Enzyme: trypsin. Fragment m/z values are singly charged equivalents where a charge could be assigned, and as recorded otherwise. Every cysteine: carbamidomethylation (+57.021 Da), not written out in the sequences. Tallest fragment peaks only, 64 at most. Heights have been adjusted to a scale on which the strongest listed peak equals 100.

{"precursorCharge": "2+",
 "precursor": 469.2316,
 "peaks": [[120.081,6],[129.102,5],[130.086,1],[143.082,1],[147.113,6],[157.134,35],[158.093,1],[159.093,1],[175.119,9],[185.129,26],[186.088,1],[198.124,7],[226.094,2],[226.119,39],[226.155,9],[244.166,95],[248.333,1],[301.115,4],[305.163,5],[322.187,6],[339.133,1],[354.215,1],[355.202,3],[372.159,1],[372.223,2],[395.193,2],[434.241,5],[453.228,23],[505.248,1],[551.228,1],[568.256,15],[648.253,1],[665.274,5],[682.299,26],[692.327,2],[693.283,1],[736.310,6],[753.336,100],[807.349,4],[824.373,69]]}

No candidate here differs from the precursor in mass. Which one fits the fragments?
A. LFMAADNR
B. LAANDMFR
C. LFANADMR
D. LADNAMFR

B, sequence LAANDMFR.

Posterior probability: 99%
Fragment matches: imm F 120.081, int AA 143.082, a2+ 157.134, y1-NH3+ 158.093, y1+ 175.119, b2+ 185.129, int AN 186.088, int AND 301.115, y2-NH3+ 305.163, y2+ 322.187, y3+ 453.228, y4-NH3+ 551.228, y4+ 568.256, y5-NH3+ 665.274, y5+ 682.299, y6-NH3+ 736.310, y6+ 753.336, y7-NH3+ 807.349, y7+ 824.373